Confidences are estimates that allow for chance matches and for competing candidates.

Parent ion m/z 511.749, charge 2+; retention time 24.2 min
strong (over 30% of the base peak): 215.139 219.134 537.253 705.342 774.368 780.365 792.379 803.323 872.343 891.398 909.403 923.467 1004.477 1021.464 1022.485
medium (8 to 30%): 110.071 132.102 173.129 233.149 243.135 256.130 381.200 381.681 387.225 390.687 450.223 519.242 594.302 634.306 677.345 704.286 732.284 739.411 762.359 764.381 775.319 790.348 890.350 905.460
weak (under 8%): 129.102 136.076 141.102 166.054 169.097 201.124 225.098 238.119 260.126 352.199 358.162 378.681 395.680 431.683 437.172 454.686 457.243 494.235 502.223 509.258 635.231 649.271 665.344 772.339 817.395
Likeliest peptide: LEDAHSHTL (confidence 99%)
Matched intensity: 23%
Bond coverage: 7 of 8
From protein: Sialoadhesin (SIGLEC1, Q9BZZ2)
Precursor neutral mass: 1021.483 Da
Order not shown by the fragments: S6-H7
Fragment matches: {"immonium H": 110.071, "y1": 132.102, "a2": 215.139, "y2": 233.149, "b2": 243.135, "y3-H2O": 352.199, "b3": 358.162, "y7-H2O^2": 381.681, "y7^2": 390.687, "b7^2": 395.680, "y4": 457.243, "y5": 594.302, "y6": 665.344, "y7-H2O": 762.359, "b7-H2O": 772.339, "y7": 780.365, "b7": 790.348, "b8": 891.398, "y8": 909.403}

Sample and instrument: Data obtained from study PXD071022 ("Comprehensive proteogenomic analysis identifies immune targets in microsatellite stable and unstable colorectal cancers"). The sample under study is from Homo sapiens. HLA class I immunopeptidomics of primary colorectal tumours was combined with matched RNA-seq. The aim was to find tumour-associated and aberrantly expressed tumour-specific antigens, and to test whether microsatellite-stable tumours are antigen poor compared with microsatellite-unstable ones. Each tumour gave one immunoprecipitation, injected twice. Conditions of this sample: material: primary tumor tissue (colon); clinical group: colorectal adenocarcinoma; extract: HLA class I peptides (W6/32 immunoprecipitation). Data were acquired on peptides that had not been treated with a protease. MS/MS acquired on Orbitrap Ascend.